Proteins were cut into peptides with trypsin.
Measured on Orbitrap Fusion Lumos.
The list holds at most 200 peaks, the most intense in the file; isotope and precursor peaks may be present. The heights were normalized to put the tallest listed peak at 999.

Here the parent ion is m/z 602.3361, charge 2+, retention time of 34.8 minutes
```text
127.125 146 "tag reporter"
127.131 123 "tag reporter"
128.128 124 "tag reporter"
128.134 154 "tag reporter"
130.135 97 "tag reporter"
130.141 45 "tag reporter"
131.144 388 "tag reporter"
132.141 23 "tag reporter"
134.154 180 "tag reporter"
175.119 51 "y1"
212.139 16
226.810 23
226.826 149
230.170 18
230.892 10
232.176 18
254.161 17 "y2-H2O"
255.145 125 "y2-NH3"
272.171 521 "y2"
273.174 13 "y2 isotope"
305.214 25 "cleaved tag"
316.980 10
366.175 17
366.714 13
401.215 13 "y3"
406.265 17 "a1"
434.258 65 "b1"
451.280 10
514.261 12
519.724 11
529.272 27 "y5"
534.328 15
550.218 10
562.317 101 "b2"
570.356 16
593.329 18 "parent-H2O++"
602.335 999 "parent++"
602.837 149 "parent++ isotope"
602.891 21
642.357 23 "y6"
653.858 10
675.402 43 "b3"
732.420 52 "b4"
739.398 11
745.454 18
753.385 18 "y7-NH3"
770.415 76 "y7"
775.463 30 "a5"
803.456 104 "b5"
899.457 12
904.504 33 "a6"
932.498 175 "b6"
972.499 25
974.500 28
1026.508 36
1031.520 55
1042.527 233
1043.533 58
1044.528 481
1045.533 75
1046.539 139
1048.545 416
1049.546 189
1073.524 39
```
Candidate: [+304.2071]-EQIGAEPR (prob. 0.99)
Modified residues: a TMTpro tag on the N-terminus | Elemental formula: C45[13C]7H87N13[15N]2O17 | Precursor error: -0.3 ppm | Explained intensity: 64% | Cleavages seen: 7 of 7 | Measured neutral mass: 1202.658 Da